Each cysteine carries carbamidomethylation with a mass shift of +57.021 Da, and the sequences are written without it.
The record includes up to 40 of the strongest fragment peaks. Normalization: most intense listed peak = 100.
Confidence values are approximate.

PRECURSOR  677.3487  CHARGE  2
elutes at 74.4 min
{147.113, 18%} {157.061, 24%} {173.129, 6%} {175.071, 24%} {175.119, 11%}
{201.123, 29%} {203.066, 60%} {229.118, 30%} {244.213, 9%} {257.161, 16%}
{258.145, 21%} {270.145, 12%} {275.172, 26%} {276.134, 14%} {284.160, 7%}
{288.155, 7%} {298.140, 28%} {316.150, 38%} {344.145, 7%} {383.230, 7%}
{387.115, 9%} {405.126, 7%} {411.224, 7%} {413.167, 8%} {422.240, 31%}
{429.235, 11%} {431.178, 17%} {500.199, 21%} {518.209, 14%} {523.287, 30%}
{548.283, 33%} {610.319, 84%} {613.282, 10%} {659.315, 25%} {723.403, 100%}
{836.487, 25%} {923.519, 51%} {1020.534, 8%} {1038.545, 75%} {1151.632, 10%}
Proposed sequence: SDIDSIISTFQK
Certainty: 0.99
Formula: C59H96N14O22 | Theoretical neutral mass: 1352.6824 Da | Error: +0.4 ppm | Matched intensity: 84% | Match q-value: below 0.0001 | Order not fixed by the main ion series: S1-D2
Peak labels: [(147.113, "y1"), (275.172, "y2"), (422.240, "y3"), (523.287, "y4"), (610.319, "y5"), (723.403, "y6"), (836.487, "y7"), (923.519, "y8"), (1038.545, "y9"), (1151.632, "y10"), (203.066, "b2"), (316.150, "b3"), (431.178, "b4"), (518.209, "b5"), (257.161, "y2-H2O"), (258.145, "y2-NH3"), (1020.534, "y9-H2O"), (298.140, "b3-H2O"), (413.167, "b4-H2O"), (500.199, "b5-H2O"), (613.282, "b6-H2O"), (175.071, "a2"), (288.155, "a3"), (173.129, "internal-SI-CO"), (201.123, "internal-SI"), (229.118, "internal-DI"), (276.134, "internal-FQ"), (344.145, "internal-DID"), (429.235, "internal-IDSI")]

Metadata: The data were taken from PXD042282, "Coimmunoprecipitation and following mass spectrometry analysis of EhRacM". This one is from Entamoeba histolytica HM-1:IMSS. enzyme=trypsin. Note that the instrument was Orbitrap Fusion Lumos.